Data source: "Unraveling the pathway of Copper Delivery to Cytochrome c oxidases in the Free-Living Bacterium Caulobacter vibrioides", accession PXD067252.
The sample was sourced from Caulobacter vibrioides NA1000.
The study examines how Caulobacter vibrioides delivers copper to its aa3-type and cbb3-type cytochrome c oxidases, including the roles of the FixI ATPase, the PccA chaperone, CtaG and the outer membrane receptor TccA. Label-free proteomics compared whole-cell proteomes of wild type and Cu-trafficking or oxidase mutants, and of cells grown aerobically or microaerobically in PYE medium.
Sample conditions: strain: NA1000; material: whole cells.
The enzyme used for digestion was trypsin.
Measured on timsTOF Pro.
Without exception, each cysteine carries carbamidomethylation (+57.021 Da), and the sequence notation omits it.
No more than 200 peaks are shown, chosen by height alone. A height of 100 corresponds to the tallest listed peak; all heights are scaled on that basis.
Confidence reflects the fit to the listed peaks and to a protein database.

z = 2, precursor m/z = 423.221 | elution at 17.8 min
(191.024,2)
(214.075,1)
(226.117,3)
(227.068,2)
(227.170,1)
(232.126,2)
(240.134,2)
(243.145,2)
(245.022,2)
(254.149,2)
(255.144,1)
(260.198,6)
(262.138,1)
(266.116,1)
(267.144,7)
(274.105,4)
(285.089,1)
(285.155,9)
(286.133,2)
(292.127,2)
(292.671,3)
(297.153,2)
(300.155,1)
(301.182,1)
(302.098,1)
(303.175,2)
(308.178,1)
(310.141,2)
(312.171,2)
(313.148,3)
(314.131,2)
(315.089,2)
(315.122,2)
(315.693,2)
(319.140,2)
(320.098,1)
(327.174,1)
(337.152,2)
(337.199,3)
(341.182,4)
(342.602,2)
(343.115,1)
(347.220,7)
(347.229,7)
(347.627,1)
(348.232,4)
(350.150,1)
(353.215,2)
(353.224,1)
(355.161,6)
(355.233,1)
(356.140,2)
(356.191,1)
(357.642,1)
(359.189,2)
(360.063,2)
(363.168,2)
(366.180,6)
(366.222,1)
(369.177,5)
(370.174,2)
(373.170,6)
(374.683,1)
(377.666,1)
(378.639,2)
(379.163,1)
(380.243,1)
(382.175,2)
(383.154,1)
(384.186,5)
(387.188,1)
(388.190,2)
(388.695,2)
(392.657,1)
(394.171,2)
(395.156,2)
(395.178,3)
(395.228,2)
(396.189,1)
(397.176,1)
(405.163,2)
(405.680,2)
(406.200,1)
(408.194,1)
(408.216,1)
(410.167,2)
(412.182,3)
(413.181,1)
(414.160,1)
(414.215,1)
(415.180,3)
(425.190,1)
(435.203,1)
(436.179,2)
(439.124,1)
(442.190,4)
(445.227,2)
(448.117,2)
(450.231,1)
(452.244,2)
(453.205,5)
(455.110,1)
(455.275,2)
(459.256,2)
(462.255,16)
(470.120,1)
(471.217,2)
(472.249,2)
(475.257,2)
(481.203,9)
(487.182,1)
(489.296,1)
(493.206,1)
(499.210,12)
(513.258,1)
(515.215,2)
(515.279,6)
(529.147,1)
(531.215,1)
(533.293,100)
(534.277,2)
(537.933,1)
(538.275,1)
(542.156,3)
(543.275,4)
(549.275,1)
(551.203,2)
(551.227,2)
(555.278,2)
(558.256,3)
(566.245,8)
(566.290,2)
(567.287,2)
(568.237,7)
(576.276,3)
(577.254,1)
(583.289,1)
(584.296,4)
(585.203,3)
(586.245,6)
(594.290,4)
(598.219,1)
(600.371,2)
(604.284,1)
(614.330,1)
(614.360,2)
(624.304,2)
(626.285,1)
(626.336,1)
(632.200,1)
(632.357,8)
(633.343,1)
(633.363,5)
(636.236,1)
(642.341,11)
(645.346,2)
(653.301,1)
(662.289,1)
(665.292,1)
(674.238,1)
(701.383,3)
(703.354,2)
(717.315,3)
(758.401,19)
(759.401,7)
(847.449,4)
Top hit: SGS(-18.01)VADSIK (more likely than not); alternatively S(-18.01)GSVADSIK (less likely)
Protein: Protein-export membrane protein SecG (CCNA_01790, A0A0H3C945); Protein positions: 78-86
Identified fragments (best match):
m/z 226.12: internal-GS(-18.01)V
m/z 240.13: internal-S(-18.01)VA
m/z 260.20: y2
m/z 267.14: y5 2+
m/z 285.16: a4
m/z 297.15: internal-GS(-18.01)VA
m/z 313.15: b4
m/z 347.23: y3
m/z 355.16: internal-S(-18.01)VAD
m/z 356.19: a5
m/z 366.18: b5-H2O
m/z 373.17: internal-VADS
m/z 384.19: b5
m/z 387.19: internal-ADSI
m/z 414.22: precursor-H2O 2+
m/z 445.23: y4-NH3
m/z 462.26: y4
m/z 471.22: a6
m/z 481.20: b6-H2O
m/z 499.21: b6
m/z 515.28: y5-H2O
m/z 533.29: y5
m/z 568.24: b7-H2O
m/z 586.25: b7
m/z 614.36: y6-H2O
m/z 632.36: y6
m/z 633.36: y6 isotope
m/z 701.38: y7
m/z 758.40: y8
m/z 759.40: y8 isotope